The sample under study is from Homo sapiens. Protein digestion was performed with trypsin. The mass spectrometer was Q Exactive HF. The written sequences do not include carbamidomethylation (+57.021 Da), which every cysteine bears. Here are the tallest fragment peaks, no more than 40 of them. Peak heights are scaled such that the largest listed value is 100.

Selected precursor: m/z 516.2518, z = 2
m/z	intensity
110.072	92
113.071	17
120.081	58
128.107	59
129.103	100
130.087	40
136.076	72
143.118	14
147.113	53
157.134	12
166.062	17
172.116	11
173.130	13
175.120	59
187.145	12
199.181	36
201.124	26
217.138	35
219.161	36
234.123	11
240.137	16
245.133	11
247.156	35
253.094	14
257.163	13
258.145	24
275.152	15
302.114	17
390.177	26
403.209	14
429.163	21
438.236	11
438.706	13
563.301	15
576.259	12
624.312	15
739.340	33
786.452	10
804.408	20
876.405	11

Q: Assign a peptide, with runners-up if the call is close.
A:
1) [Acetyl]-IHDWYQK	0.90

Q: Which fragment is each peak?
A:
mz,ion
110.072,imm(H)
128.107,a1
129.103,y1-18
130.087,y1-17
136.076,imm(Y)
147.113,y1
253.094,int HD
257.163,y2-18
258.145,y2-17
275.152,b2-18
302.114,int DW
390.177,b3-18
438.236,y3
438.706,y6(2+)
576.259,b4-18
624.312,y4
739.340,y5
876.405,y6